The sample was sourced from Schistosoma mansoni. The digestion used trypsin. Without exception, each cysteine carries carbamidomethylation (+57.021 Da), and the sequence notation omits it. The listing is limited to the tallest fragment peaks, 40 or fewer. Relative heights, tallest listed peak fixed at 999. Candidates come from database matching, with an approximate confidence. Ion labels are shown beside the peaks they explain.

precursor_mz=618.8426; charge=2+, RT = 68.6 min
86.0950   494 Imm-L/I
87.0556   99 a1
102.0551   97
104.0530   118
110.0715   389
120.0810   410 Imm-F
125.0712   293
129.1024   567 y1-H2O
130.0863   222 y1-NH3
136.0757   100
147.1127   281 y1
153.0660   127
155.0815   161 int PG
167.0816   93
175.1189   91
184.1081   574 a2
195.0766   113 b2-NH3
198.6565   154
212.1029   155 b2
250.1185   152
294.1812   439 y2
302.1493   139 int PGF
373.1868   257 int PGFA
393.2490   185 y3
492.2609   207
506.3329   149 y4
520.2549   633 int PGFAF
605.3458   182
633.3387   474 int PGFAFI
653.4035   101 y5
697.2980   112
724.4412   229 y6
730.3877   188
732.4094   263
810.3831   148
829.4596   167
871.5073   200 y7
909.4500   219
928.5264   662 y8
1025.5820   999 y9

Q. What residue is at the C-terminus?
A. It is lysine (K).

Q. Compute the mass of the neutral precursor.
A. That works out to 1235.671 Da: (m/z − 1.00728) × 2.

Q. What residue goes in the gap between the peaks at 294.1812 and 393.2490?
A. The interval measures 99.0678 and matches valine (V), residue mass 99.0684.

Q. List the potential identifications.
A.
  NPPGFAFIVFK (prob. 99%)

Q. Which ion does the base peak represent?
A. The peak at m/z 1025.5820 belongs to y9, i.e. the last 9 residues (PGFAFIVFK), charge 1+.

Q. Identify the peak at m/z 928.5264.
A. At m/z 928.5264 the ion is y8, which denotes the last 8 residues (GFAFIVFK), charge 1+.

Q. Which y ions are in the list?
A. y1, y2, y3, y4, y5, y6, y7, y8 and y9.

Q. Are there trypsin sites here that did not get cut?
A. None present.